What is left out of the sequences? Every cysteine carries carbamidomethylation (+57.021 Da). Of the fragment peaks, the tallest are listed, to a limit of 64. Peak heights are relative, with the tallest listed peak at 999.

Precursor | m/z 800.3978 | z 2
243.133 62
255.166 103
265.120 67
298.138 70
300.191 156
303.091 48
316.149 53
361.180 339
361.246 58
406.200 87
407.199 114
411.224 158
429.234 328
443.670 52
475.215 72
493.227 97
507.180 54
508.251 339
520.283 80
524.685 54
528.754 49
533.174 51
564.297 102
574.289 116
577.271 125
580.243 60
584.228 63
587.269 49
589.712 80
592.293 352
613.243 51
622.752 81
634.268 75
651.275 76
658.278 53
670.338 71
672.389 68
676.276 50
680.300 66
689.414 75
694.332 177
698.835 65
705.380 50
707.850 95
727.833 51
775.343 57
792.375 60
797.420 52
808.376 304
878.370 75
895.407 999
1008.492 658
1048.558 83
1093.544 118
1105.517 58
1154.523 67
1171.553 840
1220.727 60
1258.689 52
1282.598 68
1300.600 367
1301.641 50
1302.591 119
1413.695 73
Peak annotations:
m/z 243.133: int. LE
m/z 300.191: b3
m/z 361.180: y3
m/z 406.200: int. LEY
m/z 411.224: b4-H2O
m/z 429.234: b4
m/z 493.227: int. EYLS
m/z 508.251: y4
m/z 574.289: b5-H2O
m/z 577.271: y9-H2O++
m/z 592.293: b5
m/z 694.332: y5
m/z 698.835: y11-NH3++
m/z 705.380: b6
m/z 808.376: y6
m/z 878.370: y7-NH3
m/z 895.407: y7
m/z 1008.492: y8
m/z 1154.523: y9-NH3
m/z 1171.553: y9
m/z 1282.598: y10-H2O
m/z 1300.600: y10
m/z 1413.695: y11
Shortlist:
1. SVLEYLSNWFGER	0.99
Modified residues: none; Molecular formula: C74H106N18O22; Mass error: +5.1 ppm; Bonds covered: 9 of 12; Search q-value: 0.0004; Protein: Gem-associated protein 2 (GEMIN2, O14893); Protein positions: 193-205; Taxon: Homo sapiens; Specificity: one end was not made by the enzyme

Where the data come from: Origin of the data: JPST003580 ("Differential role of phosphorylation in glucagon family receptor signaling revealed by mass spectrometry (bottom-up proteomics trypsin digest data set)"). Sample source (organism): Homo sapiens. Experimental condition: strain: FreeStyle 293-F; material: cells; treatment: glucagon (1-29); dose: 1 µM; time: 10 min. The peptides result from digestion with trypsin.